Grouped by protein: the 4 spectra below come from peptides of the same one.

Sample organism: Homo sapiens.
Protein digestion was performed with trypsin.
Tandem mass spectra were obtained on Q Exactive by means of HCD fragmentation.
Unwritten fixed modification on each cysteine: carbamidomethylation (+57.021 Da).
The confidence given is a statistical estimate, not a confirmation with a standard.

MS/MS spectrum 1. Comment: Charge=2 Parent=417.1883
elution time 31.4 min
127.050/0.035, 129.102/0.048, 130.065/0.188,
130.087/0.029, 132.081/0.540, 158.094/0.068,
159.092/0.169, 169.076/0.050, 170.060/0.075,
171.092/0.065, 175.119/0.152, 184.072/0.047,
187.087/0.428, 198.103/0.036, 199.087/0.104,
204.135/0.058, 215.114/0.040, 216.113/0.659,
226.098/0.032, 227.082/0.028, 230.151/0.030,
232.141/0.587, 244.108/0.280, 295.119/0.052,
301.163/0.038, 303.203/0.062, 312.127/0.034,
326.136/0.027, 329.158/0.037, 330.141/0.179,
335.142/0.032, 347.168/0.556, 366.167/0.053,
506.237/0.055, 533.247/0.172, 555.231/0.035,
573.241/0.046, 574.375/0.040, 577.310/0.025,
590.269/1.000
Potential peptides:
#1 GWGWDGR	firm, 99%
Fragment ions: 175.119 y1, 232.141 y2, 347.168 y3, 533.247 y4, 590.269 y5, 244.108 b2, 158.094 y1-17, 215.114 y2-17, 329.158 y3-18, 330.141 y3-17, 573.241 y5-17, 226.098 b2-18, 216.113 a2, 159.092 imm W

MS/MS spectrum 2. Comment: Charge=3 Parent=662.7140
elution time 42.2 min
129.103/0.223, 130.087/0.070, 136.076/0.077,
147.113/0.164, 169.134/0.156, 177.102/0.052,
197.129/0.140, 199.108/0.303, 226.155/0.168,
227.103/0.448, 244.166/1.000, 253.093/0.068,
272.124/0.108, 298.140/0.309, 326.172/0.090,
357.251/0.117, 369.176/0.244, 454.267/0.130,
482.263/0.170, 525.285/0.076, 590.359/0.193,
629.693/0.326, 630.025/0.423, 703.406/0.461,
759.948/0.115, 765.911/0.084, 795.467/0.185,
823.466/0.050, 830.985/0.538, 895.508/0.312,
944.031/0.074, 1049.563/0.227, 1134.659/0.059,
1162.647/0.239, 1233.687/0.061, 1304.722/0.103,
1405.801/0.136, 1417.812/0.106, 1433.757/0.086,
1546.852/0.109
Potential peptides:
#1 VPEAALPEVRLPEVELPK	firm, 99%
Fragment ions: 147.113 y1, 244.166 y2, 357.251 y3, 590.359 y10^2, 1405.801 y12, 703.406 y12^2, 759.948 y13^2, 795.467 y14^2, 830.985 y15^2, 895.508 y16^2, 944.031 y17^2, 629.693 y17^3, 197.129 b2, 326.172 b3, 129.103 y1-18, 130.087 y1-17, 226.155 y2-18, 169.134 a2, 199.108 internal-PE-28, 227.103 internal-PE, 272.124 internal-EAA, 298.140 internal-PEA, 369.176 internal-PEAA, 482.263 internal-PEAAL, 630.025 y17^3 13C

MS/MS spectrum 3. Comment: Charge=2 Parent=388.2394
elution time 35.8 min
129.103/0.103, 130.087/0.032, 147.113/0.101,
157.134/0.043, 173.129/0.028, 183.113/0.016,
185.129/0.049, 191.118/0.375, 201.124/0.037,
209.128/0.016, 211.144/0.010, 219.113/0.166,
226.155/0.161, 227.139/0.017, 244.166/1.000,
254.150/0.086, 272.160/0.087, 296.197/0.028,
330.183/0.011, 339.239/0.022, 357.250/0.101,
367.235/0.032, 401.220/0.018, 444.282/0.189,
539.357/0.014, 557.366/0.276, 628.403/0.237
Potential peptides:
#1 FAISLPK	firm, 99%
Fragment ions: 147.113 y1, 244.166 y2, 357.250 y3, 444.282 y4, 557.366 y5, 628.403 y6, 219.113 b2, 129.103 y1-18, 130.087 y1-17, 226.155 y2-18, 227.139 y2-17, 339.239 y3-18, 539.357 y5-18, 401.220 b4-18, 191.118 a2, 157.134 internal-AI-28, 173.129 internal-IS-28, 183.113 internal-IS-18, 185.129 internal-AI, 201.124 internal-IS, 211.144 internal-LP, 254.150 internal-AIS-18, 272.160 internal-AIS

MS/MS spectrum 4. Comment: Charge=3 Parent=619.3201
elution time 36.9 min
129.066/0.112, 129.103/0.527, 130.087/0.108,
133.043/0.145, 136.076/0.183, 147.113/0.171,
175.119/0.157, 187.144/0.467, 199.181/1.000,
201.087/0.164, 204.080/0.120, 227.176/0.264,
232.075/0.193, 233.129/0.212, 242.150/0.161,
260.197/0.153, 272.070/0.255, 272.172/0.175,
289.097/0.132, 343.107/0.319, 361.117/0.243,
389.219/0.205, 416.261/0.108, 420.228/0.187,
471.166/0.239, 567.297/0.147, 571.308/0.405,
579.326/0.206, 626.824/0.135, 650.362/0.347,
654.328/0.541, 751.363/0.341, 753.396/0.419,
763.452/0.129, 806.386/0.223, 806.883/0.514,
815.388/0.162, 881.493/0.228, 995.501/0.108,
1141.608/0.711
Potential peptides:
#1 LLQCAEPYKVSFCLK	firm, 99%
Fragment ions: 147.113 y1, 260.197 y2, 420.228 y3, 567.297 y4, 654.328 y5, 753.396 y6, 881.493 y7, 1141.608 y9, 571.308 y9^2, 751.363 y12^2, 815.388 y13^2, 227.176 b2, 129.103 y1-18, 130.087 y1-17, 626.824 y10-18^2, 806.386 y13-18^2, 806.883 y13-17^2, 199.181 a2, 201.087 internal-AE, 204.080 internal-CA-28, 232.075 internal-CA, 242.150 internal-LQ, 289.097 internal-QC, 343.107 internal-CAE-18, 361.117 internal-CAE, 389.219 internal-PYK, 133.043 imm C(cam), 136.076 imm Y

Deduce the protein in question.
Periaxin (PRX, Q9BXM0).

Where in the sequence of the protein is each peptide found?
LLQCAEPYKVSFCLK (83-97), VPEAALPEVRLPEVELPK (455-472), FAISLPK (962-968), GWGWDGR (1049-1055).

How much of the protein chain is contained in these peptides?
Covered: 47 of 1461 residues = 3%.